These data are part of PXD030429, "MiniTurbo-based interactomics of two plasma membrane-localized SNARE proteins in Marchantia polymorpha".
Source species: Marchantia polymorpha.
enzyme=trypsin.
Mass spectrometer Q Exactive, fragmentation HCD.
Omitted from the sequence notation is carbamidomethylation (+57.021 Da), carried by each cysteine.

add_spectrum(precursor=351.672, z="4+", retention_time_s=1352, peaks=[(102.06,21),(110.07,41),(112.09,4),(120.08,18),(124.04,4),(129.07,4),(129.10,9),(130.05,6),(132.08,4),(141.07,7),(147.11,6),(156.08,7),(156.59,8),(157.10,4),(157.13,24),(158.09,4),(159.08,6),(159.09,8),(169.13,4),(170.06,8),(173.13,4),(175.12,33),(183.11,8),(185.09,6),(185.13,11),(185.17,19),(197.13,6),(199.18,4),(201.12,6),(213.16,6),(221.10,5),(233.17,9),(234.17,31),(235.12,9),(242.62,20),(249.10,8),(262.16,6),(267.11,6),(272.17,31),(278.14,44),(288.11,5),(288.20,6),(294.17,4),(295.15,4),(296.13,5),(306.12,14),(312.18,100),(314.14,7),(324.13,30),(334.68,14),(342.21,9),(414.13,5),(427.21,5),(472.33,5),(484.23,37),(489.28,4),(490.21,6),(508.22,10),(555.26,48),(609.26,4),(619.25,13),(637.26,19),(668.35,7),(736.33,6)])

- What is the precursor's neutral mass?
  The value is 1402.659 Da, the product of (m/z − 1.00728) and 4.

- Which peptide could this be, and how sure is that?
  GEHPSEVLAGDHR
Confidence: 0.99
Lower-ranked matches: none

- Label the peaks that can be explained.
  102.06 [immonium E] | 110.07 [immonium H] | 112.09 [immonium R-NH3] | 129.07 [AG internal] | 156.59 [y2(2+)] | 157.10 [PS-CO internal] | 157.13 [LA-CO internal] | 158.09 [y1-NH3] | 159.08 [a2] | 175.12 [y1] | 185.09 [PS internal] | 185.13 [LA internal] | 185.17 [VL-CO internal] | 213.16 [VL internal] | 235.12 [HP internal] | 242.62 [y4(2+)] | 249.10 [EH-H2O internal] | 267.11 [EH internal] | 278.14 [y5(2+)] | 294.17 [y2-H2O] | 295.15 [y2-NH3] | 306.12 [b3-H2O] | 312.18 [y2] | 314.14 [PSE internal] | 324.13 [b3] | 334.68 [y6(2+)] | 427.21 [y3] | 484.23 [y4] | 490.21 [b5-H2O] | 508.22 [b5] | 555.26 [y5] | 609.26 [a6] | 619.25 [b6-H2O] | 637.26 [b6] | 668.35 [y6] | 736.33 [b7]